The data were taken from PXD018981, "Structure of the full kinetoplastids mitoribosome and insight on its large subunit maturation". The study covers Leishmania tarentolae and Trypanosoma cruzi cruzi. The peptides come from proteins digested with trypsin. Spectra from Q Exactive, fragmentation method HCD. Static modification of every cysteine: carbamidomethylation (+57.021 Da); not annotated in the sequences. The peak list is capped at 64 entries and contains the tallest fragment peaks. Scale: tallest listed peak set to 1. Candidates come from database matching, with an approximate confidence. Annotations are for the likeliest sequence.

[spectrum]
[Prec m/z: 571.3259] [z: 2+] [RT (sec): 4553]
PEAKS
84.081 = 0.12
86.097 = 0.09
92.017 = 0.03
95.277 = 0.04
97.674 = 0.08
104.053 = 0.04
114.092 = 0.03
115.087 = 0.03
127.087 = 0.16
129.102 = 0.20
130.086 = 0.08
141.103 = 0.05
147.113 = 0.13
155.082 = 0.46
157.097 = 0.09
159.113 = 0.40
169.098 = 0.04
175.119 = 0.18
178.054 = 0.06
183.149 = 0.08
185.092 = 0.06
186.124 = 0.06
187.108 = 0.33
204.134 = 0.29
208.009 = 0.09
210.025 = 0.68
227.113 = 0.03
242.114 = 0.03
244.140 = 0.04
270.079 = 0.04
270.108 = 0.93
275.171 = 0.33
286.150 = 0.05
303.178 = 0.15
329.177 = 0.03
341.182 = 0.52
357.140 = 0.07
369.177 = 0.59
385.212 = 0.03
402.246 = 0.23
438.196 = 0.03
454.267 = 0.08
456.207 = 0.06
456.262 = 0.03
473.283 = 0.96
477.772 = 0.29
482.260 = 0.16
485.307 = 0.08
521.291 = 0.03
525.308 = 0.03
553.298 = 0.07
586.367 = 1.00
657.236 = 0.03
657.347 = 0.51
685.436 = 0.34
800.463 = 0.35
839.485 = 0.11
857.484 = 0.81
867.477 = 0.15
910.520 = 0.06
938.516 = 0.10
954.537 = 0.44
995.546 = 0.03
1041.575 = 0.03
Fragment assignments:
- y1 +R, 175.119
- y2 +Q, 303.178
- y3 +V, 402.246
- y4 +A, 473.283
- y5 +I, 586.367
- y6 +V, 685.436
- y7 +D, 800.463
- y8 +G, 857.484
- y9 +P, 954.537
- y9++, 477.772
- y10 +S, 1041.575
- y10++, 521.291
- b2 +VS, 187.108
- b4 +PG, 341.182
- b5 +D, 456.207
- y2-NH3, 286.150
- b2-H2O, 169.098
- b5-H2O, 438.196
- a2, 159.113
- internal-PG-CO, 127.087
- internal-PG, 155.082
- internal-SP-CO, 157.097
- internal-SP, 185.092
- internal-SPG, 242.114
- internal-PGD, 270.108
- internal-SPGD, 357.140
- internal-PGDV, 369.177
- internal-PGDVI, 482.260
- internal-PGDVIA, 553.298
- imm. L/I, 86.097
Best match: VSPGDVIAVQR isolated at M+1 [fairly confident, 90%]
Theoretical neutral mass: 1139.6299 Da; Bond coverage: 10 of 10; Measured neutral mass: 1140.637 Da (M+1 peak)
Looks chimeric with: SRIWNPIAGK, charge 2, m/z 571.33; its peaks: y1 147.113, y2 204.134, b2 244.140, y3 275.171, y5 485.307, b5 657.347, b8 938.516, b9 995.546